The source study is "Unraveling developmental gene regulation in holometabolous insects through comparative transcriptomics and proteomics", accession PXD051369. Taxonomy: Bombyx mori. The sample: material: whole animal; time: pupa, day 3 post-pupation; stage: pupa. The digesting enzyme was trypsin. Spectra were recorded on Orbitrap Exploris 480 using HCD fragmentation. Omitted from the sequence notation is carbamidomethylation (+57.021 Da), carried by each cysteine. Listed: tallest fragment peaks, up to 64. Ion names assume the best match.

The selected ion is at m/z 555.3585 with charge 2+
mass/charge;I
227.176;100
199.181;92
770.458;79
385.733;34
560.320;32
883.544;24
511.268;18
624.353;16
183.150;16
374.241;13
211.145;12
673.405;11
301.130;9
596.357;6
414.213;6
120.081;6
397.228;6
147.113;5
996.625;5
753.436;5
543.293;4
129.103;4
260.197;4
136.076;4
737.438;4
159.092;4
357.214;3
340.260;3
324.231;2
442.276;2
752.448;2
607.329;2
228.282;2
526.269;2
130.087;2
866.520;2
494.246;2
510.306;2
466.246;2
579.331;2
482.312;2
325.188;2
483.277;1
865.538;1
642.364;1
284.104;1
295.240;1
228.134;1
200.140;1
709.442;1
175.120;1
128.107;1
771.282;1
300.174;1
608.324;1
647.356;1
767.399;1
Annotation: 147.113 is y_1 +K | 260.197 is y_2 +L | 374.241 is y_3 +N | 560.320 is y_4 +W | 673.405 is y_5 +I | 770.458 is y_6 +P | 385.733 is y_6^2+ | 883.544 is y_7 +L | 442.276 is y_7^2+ | 996.625 is y_8 +L | 227.176 is b_2 +IL | 340.260 is b_3 +L | 129.103 is y_1-H2O | 130.087 is y_1-NH3 | 357.214 is y_3-NH3 | 543.293 is y_4-NH3 | 753.436 is y_6-NH3 | 866.520 is y_7-NH3 | 199.181 is a_2 | 183.150 is internal LP-CO | 200.140 is internal NL-CO | 211.145 is internal LP | 228.134 is internal NL | 300.174 is internal IW | 301.130 is internal WN | 324.231 is internal LLP | 397.228 is internal PIW | 414.213 is internal IWN | 510.306 is internal LPIW | 511.268 is internal PIWN | 624.353 is internal PIWNL | 159.092 is W immonium
Ranking:
- ILLPIWNLK (99%)
Formula: C56H92N12O11
Monoisotopic mass: 1108.7009 Da
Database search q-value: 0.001
From protein: Nuclear pore complex protein Nup154 (A0A8R2LXZ4)
Residues whose order the peaks leave open: none